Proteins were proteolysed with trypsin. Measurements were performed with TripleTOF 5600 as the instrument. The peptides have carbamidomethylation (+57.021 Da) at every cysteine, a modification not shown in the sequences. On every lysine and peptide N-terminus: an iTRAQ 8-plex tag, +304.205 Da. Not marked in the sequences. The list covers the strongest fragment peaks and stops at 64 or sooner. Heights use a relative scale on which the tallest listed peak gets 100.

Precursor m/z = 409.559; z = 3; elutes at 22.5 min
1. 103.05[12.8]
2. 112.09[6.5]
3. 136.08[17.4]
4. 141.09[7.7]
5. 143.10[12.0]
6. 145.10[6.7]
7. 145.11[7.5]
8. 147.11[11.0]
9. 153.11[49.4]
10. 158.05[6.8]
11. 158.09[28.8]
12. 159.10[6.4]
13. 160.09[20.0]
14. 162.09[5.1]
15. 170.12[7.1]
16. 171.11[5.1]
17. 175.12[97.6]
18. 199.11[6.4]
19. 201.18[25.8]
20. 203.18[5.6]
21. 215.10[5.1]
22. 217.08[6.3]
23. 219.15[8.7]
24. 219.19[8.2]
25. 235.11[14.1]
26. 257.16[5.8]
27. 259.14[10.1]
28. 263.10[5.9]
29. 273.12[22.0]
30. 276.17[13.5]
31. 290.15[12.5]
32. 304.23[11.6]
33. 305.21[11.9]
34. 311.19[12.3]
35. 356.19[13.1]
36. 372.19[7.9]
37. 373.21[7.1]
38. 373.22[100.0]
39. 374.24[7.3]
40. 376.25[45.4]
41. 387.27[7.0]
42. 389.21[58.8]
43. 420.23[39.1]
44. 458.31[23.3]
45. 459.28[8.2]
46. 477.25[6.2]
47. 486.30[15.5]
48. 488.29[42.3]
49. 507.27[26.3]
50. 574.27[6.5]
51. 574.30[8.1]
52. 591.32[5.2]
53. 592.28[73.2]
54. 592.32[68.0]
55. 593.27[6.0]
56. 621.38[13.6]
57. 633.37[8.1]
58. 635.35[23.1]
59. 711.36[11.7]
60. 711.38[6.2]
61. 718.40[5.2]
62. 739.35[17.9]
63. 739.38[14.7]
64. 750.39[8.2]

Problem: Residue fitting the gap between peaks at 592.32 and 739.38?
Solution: Subtraction gives 147.06, which matches the residue mass of phenylalanine (F) (147.07).

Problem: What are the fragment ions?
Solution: {"158.09": "y1-NH3", "175.12": "y1", "273.12": "y2-NH3", "290.15": "y2", "372.19": "y3-NH3", "376.25": "b1", "389.21": "y3", "459.28": "b2-H2O", "488.29": "y4", "574.30": "b3-H2O", "592.32": "b3", "635.35": "y5", "739.38": "b4", "750.39": "y6"}

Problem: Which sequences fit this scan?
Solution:
  ATDFVVDR (confidence 0.99)

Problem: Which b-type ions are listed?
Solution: b1, b3 and b4.